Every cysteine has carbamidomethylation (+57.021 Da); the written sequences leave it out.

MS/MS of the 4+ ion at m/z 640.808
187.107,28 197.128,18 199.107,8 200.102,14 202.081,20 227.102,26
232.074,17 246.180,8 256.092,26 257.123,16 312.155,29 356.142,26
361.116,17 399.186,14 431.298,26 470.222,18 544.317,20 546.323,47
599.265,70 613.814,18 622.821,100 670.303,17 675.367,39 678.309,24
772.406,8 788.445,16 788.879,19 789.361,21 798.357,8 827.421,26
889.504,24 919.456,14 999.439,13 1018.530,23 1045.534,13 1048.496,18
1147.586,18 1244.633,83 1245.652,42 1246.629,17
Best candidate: SVPVDSAEAQSGGMPEETLEN[+0.9840]GKVK
Probability: 90%
Elemental formula: C106H174N28O43S
Calculated mass: 2559.2010 Da
Backbone bonds with an ion: 11 of 24
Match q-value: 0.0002
Protein: ATP-dependent RNA helicase DDX18 (Ddx18, Q8K363)
Organism: Mus musculus
Marked peaks:
| m/z | ion |
|---|---|
| 246.180 | y2 |
| 431.298 | y4 |
| 546.323 | y5 |
| 675.367 | y6 |
| 788.445 | y7 |
| 889.504 | y8 |
| 1018.530 | y9 |
| 1147.586 | y10 |
| 1244.633 | y11 |
| 622.821 | y11^2+ |
| 788.879 | y15^2+ |
| 187.107 | b2 |
| 613.814 | y11-H2O^2+ |
| 197.128 | int(VP) |
| 199.107 | int(PE-CO) |
| 200.102 | int(AQ) |
| 202.081 | int(SGG) |
| 227.102 | int(PE) |
| 312.155 | int(PVD) |
| 356.142 | int(PEE) |
| 399.186 | int(PVDS) |
| 470.222 | int(PVDSA) |
| 599.265 | int(PVDSAE) |

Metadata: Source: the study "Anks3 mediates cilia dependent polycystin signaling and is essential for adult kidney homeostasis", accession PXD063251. The biological source of the sample is Mus musculus. Sample details: strain: Pkd1 flox/flox; Pax8rtTA; TetOCre; material: primary kidney cell culture; extract: anti-Anks3 immunoprecipitate, 75 kDa gel band. Enzyme used for proteolysis: trypsin. Instrument = Q Exactive Plus.